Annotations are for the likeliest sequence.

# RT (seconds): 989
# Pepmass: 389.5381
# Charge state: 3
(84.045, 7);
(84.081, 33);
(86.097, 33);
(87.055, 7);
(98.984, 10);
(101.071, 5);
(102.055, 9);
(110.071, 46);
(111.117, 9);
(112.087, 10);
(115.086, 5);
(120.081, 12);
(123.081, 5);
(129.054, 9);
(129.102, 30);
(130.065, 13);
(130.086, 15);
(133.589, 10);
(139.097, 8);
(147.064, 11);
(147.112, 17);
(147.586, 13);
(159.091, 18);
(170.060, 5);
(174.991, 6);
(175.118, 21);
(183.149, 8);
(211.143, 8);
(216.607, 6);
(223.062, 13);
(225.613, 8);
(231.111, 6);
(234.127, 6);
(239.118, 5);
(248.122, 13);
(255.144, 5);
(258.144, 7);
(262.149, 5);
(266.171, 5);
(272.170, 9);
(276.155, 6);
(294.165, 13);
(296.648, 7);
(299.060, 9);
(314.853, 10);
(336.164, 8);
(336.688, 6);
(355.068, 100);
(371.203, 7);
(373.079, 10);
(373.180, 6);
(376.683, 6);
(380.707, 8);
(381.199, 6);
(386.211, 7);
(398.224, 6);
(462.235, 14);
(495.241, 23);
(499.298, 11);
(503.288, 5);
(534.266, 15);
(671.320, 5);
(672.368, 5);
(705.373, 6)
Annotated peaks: 147.112 [y1 +K], 276.155 [y2 +E], 462.235 [y3 +W], 672.368 [y5 +PL], 336.688 [y5(2+)], 294.165 [b2 +RH], 147.586 [b2(2+)], 381.199 [b3 +S], 495.241 [b4 +N], 248.122 [b4(2+)], 296.648 [b5(2+) +P], 705.373 [b6 +L], 129.102 [y1-H2O], 130.086 [y1-NH3], 258.144 [y2-H2O], 239.118 [b4-H2O(2+)], 266.171 [a2], 84.045 [immonium E-H2O], 84.081 [immonium K-NH3], 86.097 [immonium L/I], 87.055 [immonium N], 102.055 [immonium E], 110.071 [immonium H], 112.087 [immonium R-NH3], 159.091 [immonium W]
ID: RHSNPLWEK
Certainty: high, 99%
Modified residues: none
Formula: C52H79N17O14
Bonds covered: 7 of 8
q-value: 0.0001

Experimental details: The sample material stems from Nitrospira moscoviensis. Conditions of this sample: run type: fraction series; strain: M-1; genome: NZ_CP011801.1; material: cells; medium: NOB mineral salts medium with nitrite; setting: membrane bioreactor, steady state; extract: soluble protein fraction, high pH reversed-phase fractionated; fraction: high pH fraction 4. Digestion of the proteins employed trypsin. Data were collected on Q Exactive.